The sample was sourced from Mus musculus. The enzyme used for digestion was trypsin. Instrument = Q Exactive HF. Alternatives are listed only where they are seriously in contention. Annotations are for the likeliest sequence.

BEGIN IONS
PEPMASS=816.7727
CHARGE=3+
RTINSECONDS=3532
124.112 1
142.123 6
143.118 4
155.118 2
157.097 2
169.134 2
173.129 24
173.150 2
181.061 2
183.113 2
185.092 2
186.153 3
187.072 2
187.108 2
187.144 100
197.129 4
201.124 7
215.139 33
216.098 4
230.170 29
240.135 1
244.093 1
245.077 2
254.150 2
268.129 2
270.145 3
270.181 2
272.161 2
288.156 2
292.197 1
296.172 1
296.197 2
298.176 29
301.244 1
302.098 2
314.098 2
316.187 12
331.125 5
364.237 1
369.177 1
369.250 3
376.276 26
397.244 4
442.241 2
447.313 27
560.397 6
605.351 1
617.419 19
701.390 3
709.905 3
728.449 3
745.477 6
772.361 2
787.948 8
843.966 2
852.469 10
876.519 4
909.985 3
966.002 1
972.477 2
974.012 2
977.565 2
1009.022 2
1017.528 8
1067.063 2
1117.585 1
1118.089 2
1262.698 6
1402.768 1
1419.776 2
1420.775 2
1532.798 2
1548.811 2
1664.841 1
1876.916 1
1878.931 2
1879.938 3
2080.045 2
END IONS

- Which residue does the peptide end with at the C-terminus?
  Lysine, K.

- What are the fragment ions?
  157.097 GV internal; 173.129 TV-CO internal; 183.113 TV-H2O internal; 185.092 PS internal; 187.072 EG internal; 187.108 VS internal; 187.144 a2; 197.129 b2-H2O; 201.124 TV internal; 215.139 b2; 216.098 SQ internal; 230.170 cleaved tag; 244.093 QD internal; 245.077 DE internal; 270.145 TVS-H2O internal; 288.156 TVS internal; 298.176 b3-H2O; 302.098 DEG internal; 316.187 b3; 331.125 SQD internal; 376.276 y1; 397.244 b4-H2O; 442.241 EGVR internal; 447.313 y2; 560.397 y3; 617.419 y4; 701.390 y11-NH3^2; 709.905 y11^2; 728.449 y5-NH3; 745.477 y5; 787.948 y13^2; 852.469 y14^2; 876.519 y6; 909.985 y15^2; 974.012 y16^2; 977.565 y7; 1009.022 y17-NH3^2; 1017.528 y17^2; 1067.063 y18^2; 1117.585 y19^2; 1118.089 y19^2 iso1; 1262.698 y10

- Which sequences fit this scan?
  TITVSQDEGVRPSTTMQGLAK(+229.16) (0.99)

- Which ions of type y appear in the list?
  y1, y2, y3, y4, y5, y6, y7, y10, y11, y13, y14, y15, y16, y17, y18 and y19.

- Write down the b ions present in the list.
  b2 and b3.